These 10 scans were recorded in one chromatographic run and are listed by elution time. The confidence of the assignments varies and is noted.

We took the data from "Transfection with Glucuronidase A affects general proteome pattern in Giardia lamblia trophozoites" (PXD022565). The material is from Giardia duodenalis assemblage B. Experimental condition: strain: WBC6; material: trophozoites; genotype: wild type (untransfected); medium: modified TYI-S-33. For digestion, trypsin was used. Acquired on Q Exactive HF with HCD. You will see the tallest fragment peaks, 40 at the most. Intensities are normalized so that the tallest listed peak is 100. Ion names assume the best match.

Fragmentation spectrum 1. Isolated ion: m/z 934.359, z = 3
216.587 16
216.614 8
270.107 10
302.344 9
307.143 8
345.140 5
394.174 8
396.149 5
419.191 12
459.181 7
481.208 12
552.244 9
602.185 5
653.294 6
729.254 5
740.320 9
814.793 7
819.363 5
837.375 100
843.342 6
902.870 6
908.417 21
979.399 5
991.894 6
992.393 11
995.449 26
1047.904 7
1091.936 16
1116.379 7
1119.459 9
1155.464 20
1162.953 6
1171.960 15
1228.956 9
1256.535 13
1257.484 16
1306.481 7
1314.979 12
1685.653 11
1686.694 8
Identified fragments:
| m/z | ion |
|---|---|
| 307.143 | y2 |
| 394.174 | y3 |
| 481.208 | y4 |
| 552.244 | y5 |
| 653.294 | y6 |
| 740.320 | y7 |
| 837.375 | y8 |
| 419.191 | y8++ |
| 908.417 | y9 |
| 995.449 | y10 |
| 1155.464 | y11 |
| 1256.535 | y12 |
| 843.342 | y16++ |
| 991.894 | y18++ |
| 1091.936 | y20++ |
| 1171.960 | y21++ |
| 1228.956 | y22++ |
| 1257.484 | y23++ |
| 1314.979 | y24++ |
| 345.140 | b4 |
| 459.181 | b5 |
| 1116.379 | b10 |
| 819.363 | y8-H2O |
| 902.870 | y17-H2O++ |
| 1047.904 | y19-NH3++ |
| 1162.953 | y21-H2O++ |
| 1306.481 | y24-NH3++ |
| 270.107 | b3-H2O |
| 602.185 | b6-NH3 |
| 729.254 | b13-NH3++ |
| 814.793 | b15-H2O++ |
| 992.393 | y18++ 13C |
Match: ATDGNC[+57.0215]AEC[+57.0215]HPTC[+57.0215]ATC[+57.0215]SAPSTASSC[+57.0215]K (0.99)
Monoisotopic mass: 2800.0615 Da; Explained intensity: 86%; Bond coverage: 18 of 25; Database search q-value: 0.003; Termini: one end was not made by the enzyme

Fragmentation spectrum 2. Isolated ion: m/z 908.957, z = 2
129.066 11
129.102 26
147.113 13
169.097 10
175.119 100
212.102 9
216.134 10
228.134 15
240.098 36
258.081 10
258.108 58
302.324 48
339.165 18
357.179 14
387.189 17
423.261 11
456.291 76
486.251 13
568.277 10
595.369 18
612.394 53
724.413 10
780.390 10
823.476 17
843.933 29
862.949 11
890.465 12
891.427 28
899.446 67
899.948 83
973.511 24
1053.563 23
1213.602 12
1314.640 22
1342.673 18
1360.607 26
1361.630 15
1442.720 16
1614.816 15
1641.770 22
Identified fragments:
| m/z | ion |
|---|---|
| 175.119 | y1 |
| 456.291 | y4 |
| 612.394 | y5 |
| 843.933 | y14++ |
| 258.108 | b2 |
| 357.179 | b3 |
| 1360.607 | b11 |
| 1641.770 | b14 |
| 595.369 | y5-NH3 |
| 724.413 | y6-NH3 |
| 823.476 | y7-NH3 |
| 1053.563 | y9-NH3 |
| 1213.602 | y10-NH3 |
| 1314.640 | y11-NH3 |
| 1442.720 | y12-NH3 |
| 240.098 | b2-H2O |
| 339.165 | b3-H2O |
| 568.277 | b5-H2O |
| 899.446 | p-H2O++ |
| 899.948 | p-NH3++ |
| 169.097 | int PA |
| 228.134 | int QV |
Match: EQVQTC[+57.0215]TEVERPALR with an M+1 precursor (0.90)
Monoisotopic mass: 1814.8945 Da; Explained intensity: 71%; Bond coverage: 6 of 14; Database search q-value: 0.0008; Protein match: Coiled-coil protein/Viral A-type inclusion protein repeat protein (QR46_4310, A0A132NNV1); Species: Giardia duodenalis

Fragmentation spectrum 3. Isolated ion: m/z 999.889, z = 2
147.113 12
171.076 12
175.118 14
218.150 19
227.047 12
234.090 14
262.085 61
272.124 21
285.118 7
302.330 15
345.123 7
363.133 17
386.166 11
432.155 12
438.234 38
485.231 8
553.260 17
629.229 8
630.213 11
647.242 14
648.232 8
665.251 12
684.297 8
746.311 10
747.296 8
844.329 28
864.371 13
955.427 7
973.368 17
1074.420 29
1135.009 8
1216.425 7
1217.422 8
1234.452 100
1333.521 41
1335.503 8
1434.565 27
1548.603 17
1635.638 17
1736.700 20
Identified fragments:
| m/z | ion |
|---|---|
| 147.113 | y1 |
| 218.150 | y2 |
| 438.234 | y4 |
| 553.260 | y5 |
| 684.297 | y6 |
| 844.329 | y7 |
| 973.368 | y8 |
| 1074.420 | y9 |
| 1234.452 | y10 |
| 1333.521 | y11 |
| 1434.565 | y12 |
| 1548.603 | y13 |
| 1635.638 | y14 |
| 1736.700 | y15 |
| 262.085 | b2 |
| 363.133 | b3 |
| 665.251 | b6 |
| 1216.425 | y10-H2O |
| 1217.422 | y10-NH3 |
| 345.123 | b3-H2O |
| 432.155 | b4-H2O |
| 647.242 | b6-H2O |
| 648.232 | b6-NH3 |
| 746.311 | b7-H2O |
| 747.296 | b7-NH3 |
| 234.090 | a2 |
Match: TC[+57.0215]TSNTVC[+57.0215]TEC[+57.0215]MDGYAK with an M+1 precursor (0.99)
Monoisotopic mass: 1996.7635 Da; Explained intensity: 78%; Bond coverage: 14 of 16; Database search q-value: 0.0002

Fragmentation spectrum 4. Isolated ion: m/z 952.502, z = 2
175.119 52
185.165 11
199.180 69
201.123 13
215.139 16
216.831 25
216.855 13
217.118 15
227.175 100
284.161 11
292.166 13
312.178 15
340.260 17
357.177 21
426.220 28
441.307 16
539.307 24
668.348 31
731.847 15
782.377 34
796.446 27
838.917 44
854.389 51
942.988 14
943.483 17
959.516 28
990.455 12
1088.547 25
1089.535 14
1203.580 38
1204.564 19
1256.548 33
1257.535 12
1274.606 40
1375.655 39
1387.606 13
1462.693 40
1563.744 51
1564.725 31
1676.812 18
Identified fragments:
| m/z | ion |
|---|---|
| 175.119 | y1 |
| 312.178 | y2 |
| 426.220 | y3 |
| 539.307 | y4 |
| 668.348 | y5 |
| 796.446 | y6 |
| 959.516 | y7 |
| 1088.547 | y8 |
| 1203.580 | y9 |
| 1274.606 | y10 |
| 1375.655 | y11 |
| 1462.693 | y12 |
| 731.847 | y12++ |
| 1563.744 | y13 |
| 782.377 | y13++ |
| 1676.812 | y14 |
| 838.917 | y14++ |
| 227.175 | b2 |
| 340.260 | b3 |
| 441.307 | b4 |
| 1089.535 | b10-H2O |
| 199.180 | a2 |
| 942.988 | p-H2O++ |
| 943.483 | p-NH3++ |
| 215.139 | int IT |
| 292.166 | int YK |
| 357.177 | int EIN |
Match: LIITSTADEYKEINHR with an M+1 precursor (0.80); LLITSTADEYKEINHR with an M+1 precursor (0.20)

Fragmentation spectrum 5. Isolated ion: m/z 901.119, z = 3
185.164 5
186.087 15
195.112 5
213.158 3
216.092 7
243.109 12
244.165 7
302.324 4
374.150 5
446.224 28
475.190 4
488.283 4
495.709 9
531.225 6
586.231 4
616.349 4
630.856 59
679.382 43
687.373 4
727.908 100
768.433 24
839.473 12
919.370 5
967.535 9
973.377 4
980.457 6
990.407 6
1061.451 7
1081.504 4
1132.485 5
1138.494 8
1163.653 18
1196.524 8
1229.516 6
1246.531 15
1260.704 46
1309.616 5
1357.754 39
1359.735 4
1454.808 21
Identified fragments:
| m/z | ion |
|---|---|
| 768.433 | y8 |
| 839.473 | y9 |
| 967.535 | y10 |
| 1163.653 | y12 |
| 1260.704 | y13 |
| 630.856 | y13++ |
| 1357.754 | y14 |
| 679.382 | y14++ |
| 1454.808 | y15 |
| 727.908 | y15++ |
| 186.087 | b2 |
| 243.109 | b3 |
| 374.150 | b4 |
| 919.370 | b10 |
| 990.407 | b11 |
| 1061.451 | b12 |
| 1132.485 | b13 |
| 1246.531 | b14 |
| 586.231 | b7-NH3 |
| 973.377 | b11-NH3 |
| 195.112 | int PP |
| 488.283 | int PPPPV |
| 616.349 | int PPPPVQ |
Match: NAGMTGAGMQAAANPPPPVQAPVSAAAPR with an M+1 precursor (0.99)
Monoisotopic mass: 2699.3272 Da; Explained intensity: 80%; Bond coverage: 14 of 28; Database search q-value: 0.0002

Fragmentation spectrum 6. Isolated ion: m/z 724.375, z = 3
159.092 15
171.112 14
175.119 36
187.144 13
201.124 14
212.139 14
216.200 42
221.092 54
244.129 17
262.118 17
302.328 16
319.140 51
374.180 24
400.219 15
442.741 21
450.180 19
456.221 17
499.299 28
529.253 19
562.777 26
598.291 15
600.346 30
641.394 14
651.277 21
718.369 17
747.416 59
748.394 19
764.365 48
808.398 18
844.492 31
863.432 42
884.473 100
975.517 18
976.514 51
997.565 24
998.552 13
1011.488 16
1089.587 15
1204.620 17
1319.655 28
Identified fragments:
| m/z | ion |
|---|---|
| 175.119 | y1 |
| 844.492 | y7 |
| 975.517 | y8 |
| 456.221 | b7++ |
| 562.777 | b9++ |
| 598.291 | b10++ |
| 718.369 | p-NH3+++ |
| 976.514 | y8 13C |
Match: HLRDPEYVNAMQDSLLLR with an M+1 precursor (0.85); another sequence or form (0.15)
Monoisotopic mass: 2169.1001 Da; Explained intensity: 20%; Bond coverage: 5 of 17; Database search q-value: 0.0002

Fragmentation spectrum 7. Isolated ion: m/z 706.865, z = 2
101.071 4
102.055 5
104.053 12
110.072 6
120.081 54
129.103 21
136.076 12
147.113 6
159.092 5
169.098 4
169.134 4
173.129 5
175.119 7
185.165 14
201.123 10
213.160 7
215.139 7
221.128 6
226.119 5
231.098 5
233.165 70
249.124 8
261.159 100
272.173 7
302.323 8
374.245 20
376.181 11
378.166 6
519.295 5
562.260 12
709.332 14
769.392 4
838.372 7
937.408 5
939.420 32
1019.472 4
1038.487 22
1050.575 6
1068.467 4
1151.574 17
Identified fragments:
| m/z | ion |
|---|---|
| 147.113 | y1 |
| 376.181 | y3 |
| 562.260 | y4 |
| 709.332 | y5 |
| 838.372 | y6 |
| 939.420 | y7 |
| 1038.487 | y8 |
| 261.159 | b2 |
| 374.245 | b3 |
| 1151.574 | b9 |
| 129.103 | y1-H2O |
| 233.165 | a2 |
| 173.129 | int VT-CO |
| 185.165 | int LV-CO |
| 201.123 | int VT |
| 213.160 | int LV |
| 231.098 | int TE |
| 378.166 | int TEF |
| 102.055 | immonium E |
| 120.081 | immonium F |
| 159.092 | immonium W |
Match: LFLVTEFWDNK with an M+1 precursor (0.99)
Monoisotopic mass: 1410.7184 Da; Explained intensity: 80%; Bond coverage: 9 of 10; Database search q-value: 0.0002; Protein match: Kinase/ NEK / Serine/threonine protein kinase (QR46_0386, A0A132NZM4); Species: Giardia duodenalis

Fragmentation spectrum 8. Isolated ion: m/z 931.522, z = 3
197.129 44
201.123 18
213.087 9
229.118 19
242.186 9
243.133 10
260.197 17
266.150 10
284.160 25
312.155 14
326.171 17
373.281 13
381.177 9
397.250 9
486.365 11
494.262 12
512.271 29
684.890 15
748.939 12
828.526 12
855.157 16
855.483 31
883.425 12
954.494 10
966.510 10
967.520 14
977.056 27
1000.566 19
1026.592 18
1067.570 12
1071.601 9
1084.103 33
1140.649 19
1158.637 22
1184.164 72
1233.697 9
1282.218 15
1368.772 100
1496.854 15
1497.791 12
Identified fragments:
| m/z | ion |
|---|---|
| 260.197 | y2 |
| 373.281 | y3 |
| 486.365 | y4 |
| 828.526 | y7 |
| 1000.566 | y9 |
| 1071.601 | y10 |
| 1158.637 | y11 |
| 1368.772 | y13 |
| 684.890 | y13++ |
| 1496.854 | y14 |
| 748.939 | y14++ |
| 977.056 | y19++ |
| 1026.592 | y20++ |
| 1084.103 | y21++ |
| 1140.649 | y22++ |
| 1184.164 | y23++ |
| 1233.697 | y24++ |
| 1282.218 | y25++ |
| 229.118 | b2 |
| 326.171 | b3 |
| 512.271 | b5 |
| 242.186 | y2-H2O |
| 494.262 | b5-H2O |
| 201.123 | a2 |
| 197.129 | int PV |
| 213.087 | int DP |
| 266.150 | int PVS-H2O |
| 284.160 | int PVS |
| 312.155 | int DPV |
Match: IDPVSLDVSNAALKPLSAGDLNDIILK with an M+1 precursor (0.99)
Monoisotopic mass: 2790.5379 Da; Explained intensity: 82%; Bond coverage: 16 of 26; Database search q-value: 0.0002

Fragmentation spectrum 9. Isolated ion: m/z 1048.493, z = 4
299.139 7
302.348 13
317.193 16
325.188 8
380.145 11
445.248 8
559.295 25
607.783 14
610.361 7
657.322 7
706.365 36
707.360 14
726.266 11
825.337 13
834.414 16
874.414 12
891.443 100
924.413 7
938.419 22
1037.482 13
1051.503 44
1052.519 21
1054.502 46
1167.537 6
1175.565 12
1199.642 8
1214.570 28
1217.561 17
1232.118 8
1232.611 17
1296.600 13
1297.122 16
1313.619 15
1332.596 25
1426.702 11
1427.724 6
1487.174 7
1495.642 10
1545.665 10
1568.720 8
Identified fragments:
| m/z | ion |
|---|---|
| 317.193 | y3 |
| 445.248 | y4 |
| 559.295 | y5 |
| 706.365 | y6 |
| 834.414 | y7 |
| 891.443 | y8 |
| 1054.502 | y9 |
| 1217.561 | y10 |
| 1332.596 | y11 |
| 1495.642 | y12 |
| 1167.537 | y20++ |
| 726.266 | b6 |
| 825.337 | b7 |
| 938.419 | b8 |
| 1051.503 | b9 |
| 1214.570 | b10 |
| 607.783 | b10++ |
| 1313.619 | b11 |
| 657.322 | b11++ |
| 1426.702 | b12 |
| 1175.565 | b22++ |
| 1232.118 | b23++ |
| 874.414 | y8-NH3 |
| 1037.482 | y9-NH3 |
| 1296.600 | b11-NH3 |
| 380.145 | int TYD |
| 1232.611 | b23++ 13C |
Match: DSEEHQVLIYVLGGVSQSEHAALETYDYYGQFNQAAR with an M+3 precursor (0.60); DSEEHQVLIYVLGGVSQ[+0.9840]SEHAALETYDYYGQFNQAAR with an M+2 precursor (0.40)

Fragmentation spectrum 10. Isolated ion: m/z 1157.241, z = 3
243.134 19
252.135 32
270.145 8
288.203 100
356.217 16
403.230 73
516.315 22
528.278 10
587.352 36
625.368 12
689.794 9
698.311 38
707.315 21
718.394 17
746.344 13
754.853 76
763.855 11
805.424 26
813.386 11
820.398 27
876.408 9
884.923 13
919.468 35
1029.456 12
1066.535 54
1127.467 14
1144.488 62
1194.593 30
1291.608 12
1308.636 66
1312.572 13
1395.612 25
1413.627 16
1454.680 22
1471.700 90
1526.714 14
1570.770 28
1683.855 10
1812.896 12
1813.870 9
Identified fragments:
| m/z | ion |
|---|---|
| 288.203 | y2 |
| 403.230 | y3 |
| 516.315 | y4 |
| 587.352 | y5 |
| 718.394 | y6 |
| 805.424 | y7 |
| 919.468 | y8 |
| 1066.535 | y9 |
| 1194.593 | y10 |
| 1308.636 | y11 |
| 1471.700 | y12 |
| 1570.770 | y13 |
| 1683.855 | y14 |
| 1812.896 | y15 |
| 528.278 | b5 |
| 813.386 | b8 |
| 1029.456 | b10 |
| 1144.488 | b11 |
| 1291.608 | y11-NH3 |
| 1454.680 | y12-NH3 |
| 1127.467 | b11-NH3 |
| 243.134 | int IE |
| 356.217 | int LIE |
Match: ITGQQNGNSEDP[+15.9949]ATLIELVYNQFNSMAIDLR with an M+2 precursor (0.90)
Monoisotopic mass: 3466.6675 Da; Explained intensity: 69%; Bond coverage: 18 of 30; Protein match: Chromosome Segregation Family protein (QR46_2645, A0A132NTF7); Species: Giardia duodenalis